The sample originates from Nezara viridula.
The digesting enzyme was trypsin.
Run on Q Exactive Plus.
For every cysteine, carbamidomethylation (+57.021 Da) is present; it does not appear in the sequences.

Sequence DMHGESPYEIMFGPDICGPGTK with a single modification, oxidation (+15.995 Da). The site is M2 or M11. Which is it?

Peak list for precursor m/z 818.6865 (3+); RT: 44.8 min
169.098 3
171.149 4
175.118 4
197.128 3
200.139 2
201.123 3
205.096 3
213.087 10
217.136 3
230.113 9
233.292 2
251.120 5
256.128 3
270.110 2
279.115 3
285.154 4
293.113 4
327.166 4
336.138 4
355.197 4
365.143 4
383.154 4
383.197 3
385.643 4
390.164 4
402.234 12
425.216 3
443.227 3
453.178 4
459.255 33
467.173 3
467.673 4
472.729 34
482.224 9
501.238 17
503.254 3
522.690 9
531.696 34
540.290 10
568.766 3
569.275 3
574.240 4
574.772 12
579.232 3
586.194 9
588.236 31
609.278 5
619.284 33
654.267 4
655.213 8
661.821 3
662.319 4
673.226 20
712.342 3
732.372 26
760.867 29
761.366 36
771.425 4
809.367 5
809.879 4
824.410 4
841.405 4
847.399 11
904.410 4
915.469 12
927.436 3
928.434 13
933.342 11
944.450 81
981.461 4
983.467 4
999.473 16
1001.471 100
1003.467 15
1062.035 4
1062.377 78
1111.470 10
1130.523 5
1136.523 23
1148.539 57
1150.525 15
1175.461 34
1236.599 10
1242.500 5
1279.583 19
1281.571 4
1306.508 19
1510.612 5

The site is M2, that is, DM[Oxidation]HGESPYEIMFGPDICGPGTK. Modification at M2 explains y14(2+) at 761.366, b9 at 1062.377 and b10 at 1175.461; modification at M11 does not.

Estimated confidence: 0.98
Fragment ions: y10 (1001.471), y9 (944.450), b9 (1062.377), y11 (1148.539), y14(2+) (761.366), b10 (1175.461), b9(2+) (531.696), y9(2+) (472.729), y6 (619.284), y5 (459.255), b10(2+) (588.236), y7 (732.372), b6 (673.226), b11 (1306.508), y12 (1279.583), y10(2+) (501.238), y11(2+) (574.772), y4 (402.234), b8 (933.342), y8 (847.399), internal-PD (213.087), b10-64 (1111.470), b9-18(2+) (522.690), b5 (586.194), b6-18 (655.213), internal-MF-28 (251.120), b13 (1510.612), y11-18 (1130.523), internal-YE (293.113), internal-PYE (390.164), internal-MFG (336.138), y10-18 (983.467), b7(2+) (385.643), b8(2+) 13C (467.673), internal-MF (279.115), y9-17 (927.436), b10-18(2+) (579.232), b8(2+) (467.173), internal-PGT (256.128), internal-FG (205.096), internal-GPD (270.110)